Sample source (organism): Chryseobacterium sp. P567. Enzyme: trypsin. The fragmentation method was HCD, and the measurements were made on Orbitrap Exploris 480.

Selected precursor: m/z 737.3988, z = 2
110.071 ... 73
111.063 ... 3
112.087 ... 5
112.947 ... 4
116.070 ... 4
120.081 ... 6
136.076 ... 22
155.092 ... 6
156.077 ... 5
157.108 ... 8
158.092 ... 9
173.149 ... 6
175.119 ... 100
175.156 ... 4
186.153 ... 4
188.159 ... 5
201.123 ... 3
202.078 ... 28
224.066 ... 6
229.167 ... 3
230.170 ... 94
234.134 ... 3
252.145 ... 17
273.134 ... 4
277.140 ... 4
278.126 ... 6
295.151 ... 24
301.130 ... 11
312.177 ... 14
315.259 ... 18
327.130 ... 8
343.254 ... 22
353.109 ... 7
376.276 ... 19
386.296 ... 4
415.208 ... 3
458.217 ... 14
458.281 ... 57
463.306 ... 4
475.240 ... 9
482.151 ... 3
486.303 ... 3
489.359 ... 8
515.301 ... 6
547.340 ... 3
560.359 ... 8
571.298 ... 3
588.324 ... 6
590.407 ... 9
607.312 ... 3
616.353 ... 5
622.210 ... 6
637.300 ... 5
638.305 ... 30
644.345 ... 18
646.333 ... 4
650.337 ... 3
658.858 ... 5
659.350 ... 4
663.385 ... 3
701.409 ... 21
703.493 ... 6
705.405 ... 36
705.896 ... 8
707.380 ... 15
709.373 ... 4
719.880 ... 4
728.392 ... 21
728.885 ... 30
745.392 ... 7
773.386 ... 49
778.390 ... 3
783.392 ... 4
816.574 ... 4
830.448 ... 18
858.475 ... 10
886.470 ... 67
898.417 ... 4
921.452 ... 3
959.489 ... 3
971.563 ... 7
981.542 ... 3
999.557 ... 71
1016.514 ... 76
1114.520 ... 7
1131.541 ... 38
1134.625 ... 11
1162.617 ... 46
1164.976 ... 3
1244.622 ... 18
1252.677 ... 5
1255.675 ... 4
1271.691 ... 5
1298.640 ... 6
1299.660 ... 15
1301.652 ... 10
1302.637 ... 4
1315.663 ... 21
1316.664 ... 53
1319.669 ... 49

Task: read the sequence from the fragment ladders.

Taking the precursor at m/z 737.3988 with its charge of 2+, we get a neutral mass of 1472.783 Da.

y ions: C-terminus first, starting mass water plus a proton (19.018):
y1 175.119: +156.101 = R
y2 312.177: +137.058 = H
y3 475.240: +163.063 = Y
y4 588.324: +113.084 = L/I
y5 701.409: +113.085 = L/I
y6 830.448: +129.039 = E
y7 959.489: +129.041 = E
y8 1016.514: +57.025 = G
y9 1131.541: +115.027 = D
The last y ion falls 342.25 short of MH+, which corresponds to L/I with the terminal +229.16

Reading from the N-terminal end, the b series starts at a proton (1.007):
b1 343.254: +342.247 = L/I with the terminal +229.16
b2 458.281: +115.027 = D
b3 515.301: +57.020 = G
b4 644.345: +129.044 = E
b5 773.386: +129.041 = E
b6 886.470: +113.084 = L/I
b7 999.557: +113.087 = L/I
b8 1162.617: +163.060 = Y
The gap from the last b ion to the whole peptide (MH+, less water) is 293.16, which corresponds to maybe H + R; order not shown

The spectrum matches (+229.16)-LDGEELLYHR, whose calculated mass is 1472.783 Da. Caveat: nothing in these steps tells L from I.

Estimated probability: 99%
Annotated peaks:
- 175.12: y1+
- 312.18: y2+
- 475.24: y3+
- 588.32: y4+
- 701.41: y5+
- 830.45: y6+
- 959.49: y7+
- 1016.51: y8+
- 1131.54: y9+
- 343.25: b1+
- 458.28: b2+
- 515.30: b3+
- 644.35: b4+
- 773.39: b5+
- 886.47: b6+
- 999.56: b7+
- 1162.62: b8+
- 650.34: b9++
- 157.11: y1-H2O+
- 158.09: y1-NH3+
- 295.15: y2-NH3+
- 458.22: y3-NH3+
- 571.30: y4-NH3+
- 1114.52: y9-NH3+
- 981.54: b7-H2O+
- 315.26: a1+
- 616.35: a4+
- 745.39: a5+
- 858.48: a6+
- 971.56: a7+
- 1134.63: a8+
- 728.39: parent-H2O++
- 728.89: parent-NH3++
- 273.13: internal-YH-CO
- 301.13: internal-YH
- 110.07: imm. H
- 112.09: imm. R-NH3
- 136.08: imm. Y
- 230.17: intact tag